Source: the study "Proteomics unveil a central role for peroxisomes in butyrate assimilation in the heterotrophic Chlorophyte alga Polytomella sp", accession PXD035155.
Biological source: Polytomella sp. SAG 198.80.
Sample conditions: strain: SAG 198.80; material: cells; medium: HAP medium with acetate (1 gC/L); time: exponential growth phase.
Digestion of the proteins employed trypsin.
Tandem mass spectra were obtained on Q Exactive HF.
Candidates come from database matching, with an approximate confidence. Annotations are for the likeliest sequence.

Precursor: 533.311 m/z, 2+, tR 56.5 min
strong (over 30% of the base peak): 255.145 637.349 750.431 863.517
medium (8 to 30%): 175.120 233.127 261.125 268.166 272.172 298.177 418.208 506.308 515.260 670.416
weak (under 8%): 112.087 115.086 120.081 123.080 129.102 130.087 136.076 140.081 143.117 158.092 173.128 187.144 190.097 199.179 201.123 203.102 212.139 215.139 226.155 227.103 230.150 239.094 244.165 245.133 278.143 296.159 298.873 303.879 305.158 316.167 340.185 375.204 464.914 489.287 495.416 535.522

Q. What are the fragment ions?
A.
y1 +R 175.120
y4 +ALF 506.308
y5 +M 637.349
y6 +L 750.431
y7 +L 863.517
b2 +TT 203.102
y1-NH3 158.092
y2-NH3 305.158
y4-NH3 489.287
b3-H2O 298.177
TL-CO internal 187.144
TL internal 215.139
LM internal 245.133
LMA internal 316.167
imm. R-NH3 112.087
imm. F 120.081

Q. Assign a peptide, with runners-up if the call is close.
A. TTLLMALFR
Chance of being right: 99%

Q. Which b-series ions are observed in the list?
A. b2.

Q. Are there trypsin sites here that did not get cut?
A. Count: 0.

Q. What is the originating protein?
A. ABC transporter (PPAR00522_LOCUS18046, A0A7S0VC09, Polytomella parva), residues 1185 to 1193 (not unique: other genes encoding it, 3).

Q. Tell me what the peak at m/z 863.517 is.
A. What appears at m/z 863.517 is y7, namely the last 7 residues (LLMALFR), charge 1+.